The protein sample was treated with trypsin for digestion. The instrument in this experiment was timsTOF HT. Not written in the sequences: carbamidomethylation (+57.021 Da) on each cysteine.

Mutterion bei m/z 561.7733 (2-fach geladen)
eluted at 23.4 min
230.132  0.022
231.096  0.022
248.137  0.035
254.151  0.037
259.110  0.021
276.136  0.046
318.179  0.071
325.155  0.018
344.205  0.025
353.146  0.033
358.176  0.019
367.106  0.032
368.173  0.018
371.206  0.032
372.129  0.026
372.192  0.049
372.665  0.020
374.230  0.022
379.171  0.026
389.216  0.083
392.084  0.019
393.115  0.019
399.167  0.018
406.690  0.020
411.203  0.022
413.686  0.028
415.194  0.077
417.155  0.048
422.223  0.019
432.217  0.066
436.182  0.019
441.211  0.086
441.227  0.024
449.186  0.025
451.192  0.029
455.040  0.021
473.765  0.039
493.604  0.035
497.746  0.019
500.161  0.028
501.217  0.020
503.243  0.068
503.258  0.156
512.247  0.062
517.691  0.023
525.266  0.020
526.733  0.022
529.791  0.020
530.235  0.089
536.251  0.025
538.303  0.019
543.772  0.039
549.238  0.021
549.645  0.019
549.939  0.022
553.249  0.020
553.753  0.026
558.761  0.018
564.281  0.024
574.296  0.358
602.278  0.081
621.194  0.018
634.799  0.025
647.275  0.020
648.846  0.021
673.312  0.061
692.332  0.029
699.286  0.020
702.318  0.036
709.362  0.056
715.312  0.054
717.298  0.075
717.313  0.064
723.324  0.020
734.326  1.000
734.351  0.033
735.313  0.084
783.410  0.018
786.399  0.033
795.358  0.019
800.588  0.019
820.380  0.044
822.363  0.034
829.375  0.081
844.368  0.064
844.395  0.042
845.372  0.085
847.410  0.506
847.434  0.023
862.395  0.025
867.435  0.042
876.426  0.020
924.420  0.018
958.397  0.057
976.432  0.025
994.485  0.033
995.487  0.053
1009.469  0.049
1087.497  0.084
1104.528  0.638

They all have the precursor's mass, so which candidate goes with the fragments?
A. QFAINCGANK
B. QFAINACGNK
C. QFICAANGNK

C, i.e. QFICAANGNK. Matched b and y ions by option: 10 for A, 9 for B and 12 for C.

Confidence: 99%
Marked peaks: {"248.137": "a2", "259.110": "b2-NH3", "276.136": "b2", "318.179": "y3", "371.206": "b3-H2O", "372.192": "b3-NH3", "389.216": "b3", "415.194": "y4-NH3", "417.155": "int(CAAN)", "432.217": "y4", "497.746": "y9 2+", "503.258": "y5", "574.296": "y6", "602.278": "b5-H2O", "673.312": "b6-H2O", "717.298": "y7-NH3", "734.326": "y7", "844.368": "b8-H2O", "845.372": "b8-NH3", "847.410": "y8", "862.395": "b8", "976.432": "b9", "994.485": "y9"}